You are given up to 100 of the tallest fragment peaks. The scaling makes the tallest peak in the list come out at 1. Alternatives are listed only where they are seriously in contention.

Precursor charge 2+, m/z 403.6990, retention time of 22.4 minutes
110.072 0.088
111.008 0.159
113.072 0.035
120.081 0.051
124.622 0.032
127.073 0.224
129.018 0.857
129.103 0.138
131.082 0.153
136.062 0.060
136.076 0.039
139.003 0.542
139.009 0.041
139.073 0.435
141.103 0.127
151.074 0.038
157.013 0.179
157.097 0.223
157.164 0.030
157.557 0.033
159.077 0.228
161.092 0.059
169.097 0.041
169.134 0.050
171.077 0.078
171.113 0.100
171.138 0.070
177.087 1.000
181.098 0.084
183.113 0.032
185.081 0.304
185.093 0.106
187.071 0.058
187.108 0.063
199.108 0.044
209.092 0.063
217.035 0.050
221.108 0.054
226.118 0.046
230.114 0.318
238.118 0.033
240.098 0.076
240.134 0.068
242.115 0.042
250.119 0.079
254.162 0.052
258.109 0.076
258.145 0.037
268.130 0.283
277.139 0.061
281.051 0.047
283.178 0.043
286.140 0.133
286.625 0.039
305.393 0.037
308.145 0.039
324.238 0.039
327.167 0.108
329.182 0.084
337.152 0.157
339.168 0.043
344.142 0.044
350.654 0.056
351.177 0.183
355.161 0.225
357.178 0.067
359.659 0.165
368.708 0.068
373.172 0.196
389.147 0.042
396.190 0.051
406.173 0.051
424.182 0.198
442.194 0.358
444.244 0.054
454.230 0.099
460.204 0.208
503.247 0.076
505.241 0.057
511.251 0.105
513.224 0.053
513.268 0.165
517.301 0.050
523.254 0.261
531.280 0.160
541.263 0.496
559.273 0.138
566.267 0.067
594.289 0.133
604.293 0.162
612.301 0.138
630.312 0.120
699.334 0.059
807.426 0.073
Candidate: SPTSSVASA
Probability: 0.99
Mods: none; Chemical formula: C32H55N9O15; Calculated mass: 805.3818 Da; Cleavages seen: 6 of 8; Protein: Protein AF-10 (MLLT10, P55197); Protein positions: 499-507; Precursor neutral mass: 805.383 Da; Order not shown by the fragments: S1-P2, S8-A9
Fragment assignments: 177.087 y2+ +SA | 185.093 b2+ +SP | 286.140 b3+ +T | 373.172 b4+ +S | 460.204 b5+ +S | 559.273 b6+ +V | 630.312 b7+ +A | 159.077 y2-H2O+ | 230.114 y3-H2O+ | 329.182 y4-H2O+ | 503.247 y6-H2O+ | 604.293 y7-H2O+ | 268.130 b3-H2O+ | 355.161 b4-H2O+ | 442.194 b5-H2O+ | 541.263 b6-H2O+ | 612.301 b7-H2O+ | 699.334 b8-H2O+ | 157.097 a2+ | 258.145 a3+ | 531.280 a6+

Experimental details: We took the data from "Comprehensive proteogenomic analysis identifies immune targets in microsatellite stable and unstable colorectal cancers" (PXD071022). Organism of origin: Homo sapiens. The sample: material: primary tumor tissue (large intestine); clinical group: mucinous adenocarcinoma; extract: HLA class I peptides (W6/32 immunoprecipitation). Protease: none. Analysis was carried out on Orbitrap Ascend.